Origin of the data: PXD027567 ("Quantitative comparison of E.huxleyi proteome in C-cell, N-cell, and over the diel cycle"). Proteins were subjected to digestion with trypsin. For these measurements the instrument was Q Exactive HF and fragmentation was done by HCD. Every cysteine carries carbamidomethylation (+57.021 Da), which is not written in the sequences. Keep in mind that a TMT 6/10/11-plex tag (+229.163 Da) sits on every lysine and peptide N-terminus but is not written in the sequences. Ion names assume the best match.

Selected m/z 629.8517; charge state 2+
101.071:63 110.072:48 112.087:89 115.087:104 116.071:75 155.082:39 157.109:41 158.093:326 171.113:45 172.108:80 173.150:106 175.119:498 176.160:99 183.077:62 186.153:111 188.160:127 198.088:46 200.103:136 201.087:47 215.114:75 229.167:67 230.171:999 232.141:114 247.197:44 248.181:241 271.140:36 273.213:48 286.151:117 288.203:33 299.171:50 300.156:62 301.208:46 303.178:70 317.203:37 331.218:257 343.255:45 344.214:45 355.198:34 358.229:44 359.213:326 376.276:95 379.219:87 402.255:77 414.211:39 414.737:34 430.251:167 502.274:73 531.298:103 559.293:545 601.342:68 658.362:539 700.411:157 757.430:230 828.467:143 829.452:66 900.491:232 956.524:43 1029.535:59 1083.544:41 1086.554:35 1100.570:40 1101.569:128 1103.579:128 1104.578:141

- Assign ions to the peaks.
  175.119 [y1] | 232.141 [y2] | 303.178 [y3] | 502.274 [y5] | 601.342 [y6] | 700.411 [y7] | 829.452 [y8] | 900.491 [y9] | 359.213 [b1] | 430.251 [b2] | 559.293 [b3] | 658.362 [b4] | 757.430 [b5] | 828.467 [b6] | 956.524 [b7] | 157.109 [y1-H2O] | 158.093 [y1-NH3] | 215.114 [y2-NH3] | 286.151 [y3-NH3] | 414.211 [y4-NH3] | 331.218 [a1] | 402.255 [a2] | 531.298 [a3] | 171.113 [int VA] | 172.108 [int AQ-CO] | 183.077 [int AE-H2O] | 200.103 [int AQ] | 201.087 [int AE] | 271.140 [int AQA] | 299.171 [int VAQ] | 300.156 [int AEV] | 101.071 [imm. Q] | 112.087 [imm. R-NH3] | 230.171 [cleaved tag]

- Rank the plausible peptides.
  EAEVVAQAGR (near certain, 99%)

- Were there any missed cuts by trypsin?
  The peptide contains none.

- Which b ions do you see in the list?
  b1, b2, b3, b4, b5, b6 and b7.

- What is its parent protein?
  Protein translocase subunit SecA (EHUX00137_LOCUS13888, A0A7S3S5G9), residues 549 to 558 (shared; other genes: 4).

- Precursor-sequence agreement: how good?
  Since the calculated m/z is 629.8513, the error works out to +0.7 ppm.